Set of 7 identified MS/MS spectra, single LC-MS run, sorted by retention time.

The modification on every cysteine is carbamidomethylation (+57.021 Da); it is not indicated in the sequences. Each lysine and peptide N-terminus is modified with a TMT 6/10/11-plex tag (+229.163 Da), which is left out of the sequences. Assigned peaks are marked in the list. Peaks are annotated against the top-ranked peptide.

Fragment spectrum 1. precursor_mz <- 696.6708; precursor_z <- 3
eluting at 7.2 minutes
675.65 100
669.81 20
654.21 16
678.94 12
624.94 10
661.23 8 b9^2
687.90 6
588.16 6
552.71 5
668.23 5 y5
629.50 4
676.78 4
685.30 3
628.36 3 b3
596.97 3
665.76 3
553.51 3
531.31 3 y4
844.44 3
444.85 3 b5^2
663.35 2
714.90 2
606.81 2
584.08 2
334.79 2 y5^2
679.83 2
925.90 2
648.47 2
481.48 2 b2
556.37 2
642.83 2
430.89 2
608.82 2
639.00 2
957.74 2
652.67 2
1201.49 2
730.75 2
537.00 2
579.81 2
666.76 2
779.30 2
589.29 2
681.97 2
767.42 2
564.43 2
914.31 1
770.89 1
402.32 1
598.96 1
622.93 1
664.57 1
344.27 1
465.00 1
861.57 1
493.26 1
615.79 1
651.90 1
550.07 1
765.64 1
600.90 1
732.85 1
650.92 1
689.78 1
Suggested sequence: NHM[Oxidation]PYTNAM[Oxidation]VHEVQR, 0.90
Modified residues: oxidation on M3 and oxidation on M9; Chemical formula: C85[13C]4H139N26[15N]O27S2; Error: +1.2 ppm

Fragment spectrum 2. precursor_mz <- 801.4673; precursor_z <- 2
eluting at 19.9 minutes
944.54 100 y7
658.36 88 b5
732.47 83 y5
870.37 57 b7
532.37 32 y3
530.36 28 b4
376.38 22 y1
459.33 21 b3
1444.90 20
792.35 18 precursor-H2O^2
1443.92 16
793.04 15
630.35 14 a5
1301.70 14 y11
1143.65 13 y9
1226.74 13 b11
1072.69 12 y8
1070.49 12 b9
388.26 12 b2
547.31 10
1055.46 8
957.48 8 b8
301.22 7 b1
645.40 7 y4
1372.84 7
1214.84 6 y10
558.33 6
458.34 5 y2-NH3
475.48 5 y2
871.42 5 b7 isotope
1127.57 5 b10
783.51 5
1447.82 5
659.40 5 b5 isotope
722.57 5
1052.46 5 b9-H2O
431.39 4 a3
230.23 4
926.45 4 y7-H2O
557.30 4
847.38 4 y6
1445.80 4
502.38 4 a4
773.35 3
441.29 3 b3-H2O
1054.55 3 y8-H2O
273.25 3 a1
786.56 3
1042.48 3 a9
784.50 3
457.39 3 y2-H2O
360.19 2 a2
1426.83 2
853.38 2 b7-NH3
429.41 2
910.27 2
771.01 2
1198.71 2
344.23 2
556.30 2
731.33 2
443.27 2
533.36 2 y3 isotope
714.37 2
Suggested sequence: ASAAQPDSIGVK, 0.99
Modified residues: only the fixed ones; Chemical formula: C64[13C]8H122N16[15N]2O22; Error: +0.6 ppm; Source protein: E3 ubiquitin/ISG15 ligase TRIM25 (Trim25, Q3U3X7)

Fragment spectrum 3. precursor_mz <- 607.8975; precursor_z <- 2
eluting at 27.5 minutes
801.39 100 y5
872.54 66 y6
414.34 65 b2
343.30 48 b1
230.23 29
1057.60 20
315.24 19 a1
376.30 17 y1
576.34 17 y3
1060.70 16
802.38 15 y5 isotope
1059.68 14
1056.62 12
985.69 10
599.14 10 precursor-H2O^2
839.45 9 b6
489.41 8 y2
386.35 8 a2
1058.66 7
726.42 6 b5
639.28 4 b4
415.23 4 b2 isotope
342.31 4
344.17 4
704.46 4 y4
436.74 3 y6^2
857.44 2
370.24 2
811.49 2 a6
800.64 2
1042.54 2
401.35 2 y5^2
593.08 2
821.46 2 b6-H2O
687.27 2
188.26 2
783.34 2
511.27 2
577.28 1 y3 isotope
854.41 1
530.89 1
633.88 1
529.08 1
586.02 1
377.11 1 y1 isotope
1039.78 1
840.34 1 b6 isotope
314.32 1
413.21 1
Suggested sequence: IAPQSLK, 0.99
Modified residues: only the fixed ones; Chemical formula: C50[13C]8H101N11[15N]2O14; Error: +0.4 ppm; Source protein: ATP-binding cassette sub-family A member 6 (Abca6, Q8K441)

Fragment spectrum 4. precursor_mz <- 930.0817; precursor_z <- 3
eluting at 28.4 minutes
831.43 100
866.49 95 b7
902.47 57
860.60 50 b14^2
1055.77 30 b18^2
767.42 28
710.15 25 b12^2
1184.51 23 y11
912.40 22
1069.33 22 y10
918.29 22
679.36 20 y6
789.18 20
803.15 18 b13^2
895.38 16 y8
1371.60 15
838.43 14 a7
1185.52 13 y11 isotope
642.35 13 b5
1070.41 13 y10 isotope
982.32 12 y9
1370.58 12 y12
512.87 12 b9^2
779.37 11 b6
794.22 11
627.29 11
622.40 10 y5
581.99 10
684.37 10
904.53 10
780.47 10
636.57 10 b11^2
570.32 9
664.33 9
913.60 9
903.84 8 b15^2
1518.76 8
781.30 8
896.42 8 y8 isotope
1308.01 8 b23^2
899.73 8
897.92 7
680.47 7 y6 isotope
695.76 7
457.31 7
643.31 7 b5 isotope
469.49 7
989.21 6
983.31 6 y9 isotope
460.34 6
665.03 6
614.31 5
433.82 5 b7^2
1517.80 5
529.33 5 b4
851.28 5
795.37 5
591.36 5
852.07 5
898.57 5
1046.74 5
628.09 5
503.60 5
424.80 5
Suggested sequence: NGAGLHSASSCFWDSSTDGSCTVR, 0.99
Modified residues: only the fixed ones; Chemical formula: C111[13C]4H175N34[15N]O42S2; Error: +1.9 ppm

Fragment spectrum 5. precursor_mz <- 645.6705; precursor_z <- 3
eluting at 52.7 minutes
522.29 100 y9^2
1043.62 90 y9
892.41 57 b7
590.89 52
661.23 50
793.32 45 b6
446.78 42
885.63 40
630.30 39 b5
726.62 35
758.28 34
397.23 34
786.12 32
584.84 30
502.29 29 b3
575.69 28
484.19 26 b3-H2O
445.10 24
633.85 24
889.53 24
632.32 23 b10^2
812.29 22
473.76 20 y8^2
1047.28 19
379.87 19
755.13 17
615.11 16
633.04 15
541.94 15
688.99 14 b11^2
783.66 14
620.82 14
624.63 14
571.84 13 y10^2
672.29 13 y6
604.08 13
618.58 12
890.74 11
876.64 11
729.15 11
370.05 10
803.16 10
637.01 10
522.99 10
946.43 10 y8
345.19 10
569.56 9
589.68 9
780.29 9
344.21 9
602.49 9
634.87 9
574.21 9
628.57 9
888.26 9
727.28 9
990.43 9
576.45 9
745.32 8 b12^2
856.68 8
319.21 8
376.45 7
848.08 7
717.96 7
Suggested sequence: SGQAGYVPCNILAEAR, 0.90
Modified residues: only the fixed ones; Chemical formula: C80[13C]4H136N23[15N]O26S; Error: +0.7 ppm; Source protein: Epidermal growth factor receptor kinase substrate 8-like protein 2 (Eps8l2, Q99K30)

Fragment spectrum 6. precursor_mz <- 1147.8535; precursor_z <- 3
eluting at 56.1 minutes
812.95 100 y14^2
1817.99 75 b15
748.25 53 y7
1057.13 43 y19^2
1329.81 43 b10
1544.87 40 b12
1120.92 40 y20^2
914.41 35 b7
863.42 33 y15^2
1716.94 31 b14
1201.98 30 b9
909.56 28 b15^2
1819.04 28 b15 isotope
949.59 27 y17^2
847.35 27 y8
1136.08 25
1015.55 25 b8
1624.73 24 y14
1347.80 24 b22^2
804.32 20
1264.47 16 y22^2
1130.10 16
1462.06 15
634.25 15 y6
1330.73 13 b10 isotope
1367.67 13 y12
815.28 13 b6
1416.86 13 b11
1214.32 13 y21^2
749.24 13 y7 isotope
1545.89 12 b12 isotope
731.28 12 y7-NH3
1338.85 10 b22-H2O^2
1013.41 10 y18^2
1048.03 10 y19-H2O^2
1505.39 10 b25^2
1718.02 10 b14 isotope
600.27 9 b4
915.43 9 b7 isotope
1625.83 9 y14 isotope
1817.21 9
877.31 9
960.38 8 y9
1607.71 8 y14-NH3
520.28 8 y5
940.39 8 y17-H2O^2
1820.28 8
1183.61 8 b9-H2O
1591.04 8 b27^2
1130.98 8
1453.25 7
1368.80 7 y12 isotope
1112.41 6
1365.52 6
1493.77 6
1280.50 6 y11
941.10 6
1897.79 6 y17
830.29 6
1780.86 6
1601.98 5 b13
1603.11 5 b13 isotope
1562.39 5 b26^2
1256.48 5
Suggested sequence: GVDVSQVTWQSQGDTPCSCCIVNNSNGSR, 0.99
Modified residues: only the fixed ones; Chemical formula: C135[13C]4H222N43[15N]O52S3; Error: +1.2 ppm; Source protein: Ketohexokinase (Khk, P97328)

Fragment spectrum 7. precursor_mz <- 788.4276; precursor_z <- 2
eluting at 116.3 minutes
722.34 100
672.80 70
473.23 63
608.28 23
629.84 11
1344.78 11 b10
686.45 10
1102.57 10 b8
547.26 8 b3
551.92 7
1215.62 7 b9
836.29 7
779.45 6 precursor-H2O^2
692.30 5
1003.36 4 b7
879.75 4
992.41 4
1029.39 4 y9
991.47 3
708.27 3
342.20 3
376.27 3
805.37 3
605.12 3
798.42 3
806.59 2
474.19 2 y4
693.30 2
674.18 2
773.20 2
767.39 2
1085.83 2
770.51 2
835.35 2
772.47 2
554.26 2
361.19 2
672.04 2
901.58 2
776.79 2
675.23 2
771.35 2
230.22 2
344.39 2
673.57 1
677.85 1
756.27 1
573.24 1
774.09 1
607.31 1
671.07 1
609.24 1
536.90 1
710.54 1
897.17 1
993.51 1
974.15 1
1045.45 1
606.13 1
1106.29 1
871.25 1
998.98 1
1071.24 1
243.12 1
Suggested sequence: FGLPETEVLEVN, 0.90
Modified residues: only the fixed ones; Chemical formula: C69[13C]4H115N14[15N]O23; Error: +0.7 ppm; Source protein: Diacylglycerol O-acyltransferase 2 (Dgat2, Q9DCV3)

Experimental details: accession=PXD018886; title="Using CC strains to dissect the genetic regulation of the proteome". Source organism: Mus musculus. Recorded for this sample: material: liver; strain: Collaborative Cross inbred strains (mixed); mixed: 10 Collaborative Cross mice of both sexes plus pooled reference channel. The peptides result from digestion with trypsin. Measured on Orbitrap Fusion Lumos (CID). Fragment m/z values are accurate only to about 0.5.